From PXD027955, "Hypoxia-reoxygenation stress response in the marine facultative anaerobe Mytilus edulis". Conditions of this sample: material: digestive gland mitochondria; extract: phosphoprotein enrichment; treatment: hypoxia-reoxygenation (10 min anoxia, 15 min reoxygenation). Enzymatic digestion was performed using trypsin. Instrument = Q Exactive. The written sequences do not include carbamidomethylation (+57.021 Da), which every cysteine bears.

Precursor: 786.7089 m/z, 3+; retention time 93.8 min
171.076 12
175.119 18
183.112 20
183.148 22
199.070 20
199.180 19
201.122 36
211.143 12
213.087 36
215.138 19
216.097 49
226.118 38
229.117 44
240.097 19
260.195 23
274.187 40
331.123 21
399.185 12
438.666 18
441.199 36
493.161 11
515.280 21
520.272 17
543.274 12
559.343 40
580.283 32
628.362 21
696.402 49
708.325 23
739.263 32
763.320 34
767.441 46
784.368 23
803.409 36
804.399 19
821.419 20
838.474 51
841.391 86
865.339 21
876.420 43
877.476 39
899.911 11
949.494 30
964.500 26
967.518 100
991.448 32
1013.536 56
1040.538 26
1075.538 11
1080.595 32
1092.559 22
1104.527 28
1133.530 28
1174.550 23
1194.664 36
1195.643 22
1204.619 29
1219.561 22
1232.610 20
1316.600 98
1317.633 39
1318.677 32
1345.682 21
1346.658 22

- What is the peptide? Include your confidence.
  IDTNVEDTEM(+15.99)NIEAAHGEILK - 99%

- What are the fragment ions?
  y9 967.52; y8 838.47; y6 696.40; y7 767.44; b2 229.12; y5 559.34; a2 201.12; y10 1080.60; y2 260.20; a5 515.28; internal DTN 331.12; b5 543.27; y16-NH3^2 899.91; internal DTEM(+15.99) 493.16

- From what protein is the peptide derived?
  STX5 (MEDL_49718, A0A8S3U0V7), residues 298 to 318.

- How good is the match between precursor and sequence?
  Since the calculated m/z is 786.7092, the error works out to -0.3 ppm.

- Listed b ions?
  b2 and b5.